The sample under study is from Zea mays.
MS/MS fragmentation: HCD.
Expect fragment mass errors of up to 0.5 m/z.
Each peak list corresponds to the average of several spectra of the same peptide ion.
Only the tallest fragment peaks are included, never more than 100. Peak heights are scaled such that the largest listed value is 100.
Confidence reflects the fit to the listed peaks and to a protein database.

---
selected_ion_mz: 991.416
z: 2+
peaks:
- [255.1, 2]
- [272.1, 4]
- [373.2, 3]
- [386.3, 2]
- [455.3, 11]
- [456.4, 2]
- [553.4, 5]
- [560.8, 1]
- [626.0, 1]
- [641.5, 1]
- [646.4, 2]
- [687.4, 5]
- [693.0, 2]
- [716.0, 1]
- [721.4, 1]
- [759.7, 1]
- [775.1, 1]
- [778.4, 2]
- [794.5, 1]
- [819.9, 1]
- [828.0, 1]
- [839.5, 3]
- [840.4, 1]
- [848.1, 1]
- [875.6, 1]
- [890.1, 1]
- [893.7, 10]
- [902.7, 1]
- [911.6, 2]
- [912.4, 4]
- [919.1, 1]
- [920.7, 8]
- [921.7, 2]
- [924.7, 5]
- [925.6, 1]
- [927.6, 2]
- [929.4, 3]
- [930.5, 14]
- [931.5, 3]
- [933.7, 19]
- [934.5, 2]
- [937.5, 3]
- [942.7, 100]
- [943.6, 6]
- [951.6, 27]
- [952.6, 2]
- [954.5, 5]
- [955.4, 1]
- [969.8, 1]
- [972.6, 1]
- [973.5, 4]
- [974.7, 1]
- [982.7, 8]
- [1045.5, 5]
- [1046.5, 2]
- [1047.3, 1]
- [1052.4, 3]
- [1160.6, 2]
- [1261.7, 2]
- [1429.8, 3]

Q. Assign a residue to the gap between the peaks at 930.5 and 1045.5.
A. The distance between the peaks is 115.0, which fits the residue mass of aspartate (D), 115.0.

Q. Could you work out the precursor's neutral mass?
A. That works out to 1980.817 Da: (m/z − 1.00728) × 2.

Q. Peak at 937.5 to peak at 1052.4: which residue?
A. The spacing comes out at 114.9. That corresponds to aspartate (D), residue mass 115.0.

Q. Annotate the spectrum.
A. 272.1 (y2); 373.2 (y3); 687.4 (y7); 930.5 (y10); 1045.5 (y11); 1160.6 (y12); 1429.8 (y15); 553.4 (b5); 937.5 (b9); 1052.4 (b10); 255.1 (y2-NH3); 455.3 (b5-H3PO4); 839.5 (b9-H3PO4); 954.5 (b10-H3PO4); 942.7 (p-H3PO4^2); 982.7 (p-H2O^2); 456.4 (b5-H3PO4 isotope); 840.4 (b9-H3PO4 isotope); 931.5 (y10 isotope); 955.4 (b10-H3PO4 isotope); 1046.5 (y11 isotope)

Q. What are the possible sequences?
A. ASARS(+79.97)PATDDGGEAGGETPR, 95%

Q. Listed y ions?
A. y2, y3, y7, y10, y11, y12 and y15.

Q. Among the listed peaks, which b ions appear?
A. b5, b9 and b10.